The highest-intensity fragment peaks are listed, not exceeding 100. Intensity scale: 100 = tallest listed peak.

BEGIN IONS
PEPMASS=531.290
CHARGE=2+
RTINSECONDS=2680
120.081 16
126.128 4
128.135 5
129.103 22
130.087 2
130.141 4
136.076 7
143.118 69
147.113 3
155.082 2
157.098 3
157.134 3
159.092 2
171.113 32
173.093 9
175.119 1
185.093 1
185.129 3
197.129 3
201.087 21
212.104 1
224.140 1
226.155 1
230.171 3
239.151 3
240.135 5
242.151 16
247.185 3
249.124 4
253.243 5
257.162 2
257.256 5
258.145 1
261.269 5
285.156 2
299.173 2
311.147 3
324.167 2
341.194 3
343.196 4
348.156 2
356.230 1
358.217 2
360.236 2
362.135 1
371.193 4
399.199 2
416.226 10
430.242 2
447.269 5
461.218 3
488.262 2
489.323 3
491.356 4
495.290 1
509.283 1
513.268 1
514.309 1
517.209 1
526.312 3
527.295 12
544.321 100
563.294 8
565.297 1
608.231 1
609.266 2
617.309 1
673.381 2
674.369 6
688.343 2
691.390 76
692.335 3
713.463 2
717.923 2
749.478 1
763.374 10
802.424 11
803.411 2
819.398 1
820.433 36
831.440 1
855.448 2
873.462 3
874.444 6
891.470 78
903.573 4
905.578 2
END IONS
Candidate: GIAEFPSRGK
Certainty: 99%
Not ruled out: none found
Formula: C47H76N14O14
Theoretical neutral mass: 1060.5665 Da
Intensity explained: 79%
Bond coverage: 7 of 9
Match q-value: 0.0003
Taxon: Homo sapiens
Measured neutral mass: 1060.565 Da
Marked peaks: Imm-F 120.081, y1-H2O+ 129.103, y1-NH3+ 130.087, a2+ 143.118, y1+ 147.113, internal PS-CO 157.098, internal IA-CO 157.134, b2+ 171.113, internal AE-CO 173.093, internal PS 185.093, internal IA 185.129, internal AE 201.087, b3-H2O+ 224.140, b3+ 242.151, internal PSR 341.194, a4+ 343.196, internal AEF 348.156, y3+ 360.236, b4+ 371.193, y4-NH3+ 430.242, y4+ 447.269, internal FPSR 488.262, y5-H2O+ 526.312, y5-NH3+ 527.295, y5+ 544.321, y6-H2O+ 673.381, y6-NH3+ 674.369, y6+ 691.390, y7-H2O+ 802.424, y7-NH3+ 803.411, y7+ 820.433, y8-H2O+ 873.462, y8-NH3+ 874.444, y8+ 891.470

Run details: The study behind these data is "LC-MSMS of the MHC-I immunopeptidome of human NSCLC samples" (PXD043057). Sample source (organism): Homo sapiens. The workflow contained no protease digestion step. Data acquired on orbitrap.